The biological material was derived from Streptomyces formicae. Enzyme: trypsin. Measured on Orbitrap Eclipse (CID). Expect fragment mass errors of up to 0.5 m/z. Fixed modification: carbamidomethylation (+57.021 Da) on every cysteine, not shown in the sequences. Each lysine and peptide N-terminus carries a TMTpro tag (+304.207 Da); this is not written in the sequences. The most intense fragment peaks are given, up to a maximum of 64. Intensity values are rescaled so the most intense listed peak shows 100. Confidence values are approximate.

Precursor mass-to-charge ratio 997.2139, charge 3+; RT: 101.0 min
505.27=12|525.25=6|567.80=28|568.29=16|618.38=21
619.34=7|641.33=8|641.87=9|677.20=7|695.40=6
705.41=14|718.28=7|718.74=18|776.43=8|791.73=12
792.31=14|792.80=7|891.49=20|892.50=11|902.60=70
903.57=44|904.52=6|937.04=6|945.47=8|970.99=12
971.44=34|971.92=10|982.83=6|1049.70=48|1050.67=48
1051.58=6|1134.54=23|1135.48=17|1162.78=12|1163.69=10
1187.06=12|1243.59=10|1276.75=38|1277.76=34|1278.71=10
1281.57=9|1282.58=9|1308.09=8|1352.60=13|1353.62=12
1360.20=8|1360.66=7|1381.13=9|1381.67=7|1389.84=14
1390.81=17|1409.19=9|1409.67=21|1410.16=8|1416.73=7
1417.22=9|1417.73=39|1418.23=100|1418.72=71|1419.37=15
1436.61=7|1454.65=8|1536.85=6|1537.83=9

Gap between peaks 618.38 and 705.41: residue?
The spacing of 87.03 matches serine (S), whose residue mass is 87.03.

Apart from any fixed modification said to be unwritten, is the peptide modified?
No.

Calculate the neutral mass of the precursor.
2988.620 Da = 3 × (m/z − 1.00728).

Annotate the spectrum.
902.60 is y5 | 1049.70 is y6 | 525.25 is y6++ | 1162.78 is y7 | 1276.75 is y8 | 1389.84 is y9 | 695.40 is y9++ | 1536.85 is y10 | 1187.06 is y18++ | 1243.59 is y19++ | 1308.09 is y20++ | 505.27 is b2 | 618.38 is b3 | 705.41 is b4 | 776.43 is b5 | 891.49 is b6 | 1134.54 is b8 | 567.80 is b8++ | 1281.57 is b9 | 641.33 is b9++ | 1352.60 is b10 | 971.44 is b15++ | 1360.20 is b19++ | 1436.61 is b11-NH3 | 718.28 is b11-H2O++ | 791.73 is y18+++ or b12-H2O++ | 619.34 is b3 13C | 892.50 is b6 13C | 903.57 is y5 13C | 1135.48 is b8 13C | 1163.69 is y7 13C | 1277.76 is y8 13C | 1282.58 is b9 13C | 1353.62 is b10 13C

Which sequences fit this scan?
* AEISADNEFATFINLFPTKPR | 0.99

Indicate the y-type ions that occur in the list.
y5, y6, y7, y8, y9, y10, y18, y19 and y20.

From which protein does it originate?
Antibiotic biosynthesis monooxygenase domain protein (KY5_6673, A0A291QJ06), residues 2 to 22.

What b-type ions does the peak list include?
b2, b3, b4, b5, b6, b8, b9, b10, b15 and b19.

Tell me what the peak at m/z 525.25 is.
The annotation at m/z 525.25 is y6++, which stands for the last 6 residues (FPTKPR), charge 2+.